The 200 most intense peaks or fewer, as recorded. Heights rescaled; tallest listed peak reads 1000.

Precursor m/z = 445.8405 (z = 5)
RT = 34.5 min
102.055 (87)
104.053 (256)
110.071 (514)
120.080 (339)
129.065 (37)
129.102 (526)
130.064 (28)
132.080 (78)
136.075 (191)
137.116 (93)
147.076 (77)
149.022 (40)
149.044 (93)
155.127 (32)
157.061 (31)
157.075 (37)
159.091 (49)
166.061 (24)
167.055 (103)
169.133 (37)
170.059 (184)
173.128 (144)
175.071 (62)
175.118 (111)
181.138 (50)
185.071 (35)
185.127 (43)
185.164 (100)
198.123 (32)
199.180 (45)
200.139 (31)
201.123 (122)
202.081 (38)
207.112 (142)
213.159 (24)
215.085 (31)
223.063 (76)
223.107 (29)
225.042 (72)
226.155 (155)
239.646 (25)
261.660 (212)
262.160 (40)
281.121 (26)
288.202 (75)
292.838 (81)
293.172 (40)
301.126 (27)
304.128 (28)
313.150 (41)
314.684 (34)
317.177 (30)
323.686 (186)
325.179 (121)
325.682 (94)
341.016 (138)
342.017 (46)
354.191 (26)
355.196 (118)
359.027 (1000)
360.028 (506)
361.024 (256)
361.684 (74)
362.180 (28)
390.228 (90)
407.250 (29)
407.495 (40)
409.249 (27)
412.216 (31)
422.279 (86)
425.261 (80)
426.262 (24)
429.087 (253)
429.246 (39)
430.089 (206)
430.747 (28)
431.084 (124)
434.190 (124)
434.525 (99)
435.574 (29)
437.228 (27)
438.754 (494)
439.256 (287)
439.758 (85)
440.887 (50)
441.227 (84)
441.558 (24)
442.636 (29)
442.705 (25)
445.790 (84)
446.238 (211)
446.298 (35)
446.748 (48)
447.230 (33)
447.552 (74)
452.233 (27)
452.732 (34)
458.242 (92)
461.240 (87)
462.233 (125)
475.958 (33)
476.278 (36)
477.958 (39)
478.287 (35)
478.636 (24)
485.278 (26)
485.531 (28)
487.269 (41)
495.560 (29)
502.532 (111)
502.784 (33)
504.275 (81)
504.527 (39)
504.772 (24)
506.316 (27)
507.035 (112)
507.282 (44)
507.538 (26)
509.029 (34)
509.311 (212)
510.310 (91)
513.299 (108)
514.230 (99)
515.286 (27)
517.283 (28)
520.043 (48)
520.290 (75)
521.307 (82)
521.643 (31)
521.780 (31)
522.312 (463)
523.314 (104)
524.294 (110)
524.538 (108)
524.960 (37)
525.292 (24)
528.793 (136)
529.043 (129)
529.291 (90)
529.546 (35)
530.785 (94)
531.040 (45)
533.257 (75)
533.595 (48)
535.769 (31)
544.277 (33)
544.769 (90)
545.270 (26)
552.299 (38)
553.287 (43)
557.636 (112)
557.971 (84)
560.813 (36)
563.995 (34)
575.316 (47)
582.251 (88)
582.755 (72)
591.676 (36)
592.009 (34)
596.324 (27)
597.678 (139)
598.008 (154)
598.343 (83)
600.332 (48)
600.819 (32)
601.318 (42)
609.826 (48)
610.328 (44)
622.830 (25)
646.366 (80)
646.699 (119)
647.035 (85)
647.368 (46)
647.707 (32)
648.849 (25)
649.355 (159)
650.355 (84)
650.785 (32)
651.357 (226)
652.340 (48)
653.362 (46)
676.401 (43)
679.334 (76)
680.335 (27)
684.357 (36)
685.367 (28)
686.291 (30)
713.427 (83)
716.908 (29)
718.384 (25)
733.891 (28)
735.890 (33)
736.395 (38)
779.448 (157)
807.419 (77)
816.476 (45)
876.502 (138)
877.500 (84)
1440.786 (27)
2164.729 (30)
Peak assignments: y1 at 175.12, y2 at 288.20, y3 at 425.26, y4 at 522.31, y4 2+ at 261.66, y5 at 651.36, y6 at 779.45, y6 2+ at 390.23, y7 at 876.50, y7 2+ at 438.75, y7 3+ at 292.84, y8 2+ at 504.28, y9 2+ at 560.81, y11 3+ at 435.57, b4 at 429.25, b6 at 679.33, b8 2+ at 461.24, b10 2+ at 553.29, b11 2+ at 609.83, b18 3+ at 684.36, y3-H2O at 407.25, y5-H2O 2+ at 317.18, y9-NH3 2+ at 552.30, b2-H2O at 198.12, b3-NH3 at 313.15, b4-NH3 at 412.22, b8-H2O 2+ at 452.23, b8-NH3 2+ at 452.73, b10-H2O 2+ at 544.28, b10-NH3 2+ at 544.77, b11-H2O 2+ at 600.82, b11-NH3 2+ at 601.32, int(PKE) at 355.20, imm. E at 102.06, imm. M at 104.05, imm. H at 110.07, imm. Y at 136.08, y4 2+ 13C at 262.16, y7 3+ 13C at 293.17, y3 13C at 426.26, y7 2+ 13C at 439.26, y7 2+ 13C2 at 439.76, y8 2+ 13C at 504.77, y4 13C at 523.31, b10-NH3 2+ 13C at 545.27, b11 2+ 13C at 610.33, b6 13C at 680.34, y7 13C at 877.50
Likeliest peptide: KSNVSYKNPSLMPKEPHIR
Conf.: very high
Modifications: none
Elemental formula: C98H161N29O28S
Theoretical neutral mass: 2224.1787 Da
Bonds covered: 12 of 18
Protein match: FACT complex subunit SPT16 (SUPT16H, Q9Y5B9)
Location: 507-525
Species: Homo sapiens

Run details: Organism: Homo sapiens. Sample conditions: extract: whole proteome; method: triplex SILAC (light/medium/heavy), basic reversed-phase fractionation, Q Exactive; silac mix: light lenalidomide 1 uM, medium lenalidomide 10 uM, heavy DMSO; fraction: 19. Protein cleavage by trypsin. For these spectra the fragmentation method was HCD.